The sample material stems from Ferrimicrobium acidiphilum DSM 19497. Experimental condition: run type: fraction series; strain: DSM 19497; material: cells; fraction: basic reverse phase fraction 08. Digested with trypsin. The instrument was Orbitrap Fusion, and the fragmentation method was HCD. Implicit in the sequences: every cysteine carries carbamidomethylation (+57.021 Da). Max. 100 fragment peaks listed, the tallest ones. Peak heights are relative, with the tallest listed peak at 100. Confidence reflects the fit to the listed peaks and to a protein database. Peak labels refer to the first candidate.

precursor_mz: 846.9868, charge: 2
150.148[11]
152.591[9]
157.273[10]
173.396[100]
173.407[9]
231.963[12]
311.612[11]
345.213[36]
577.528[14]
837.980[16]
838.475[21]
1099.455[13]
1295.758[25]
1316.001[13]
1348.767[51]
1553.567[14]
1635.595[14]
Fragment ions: y3 (345.213) | y12 (1295.758) | b13 (1348.767) | precursor-H2O++ (837.980) | precursor-NH3++ (838.475)
Peptide: APTQPLRPIATTTPTK
Match probability: 60%
Other possibilities: n/a
Neutral mass: 1691.959 Da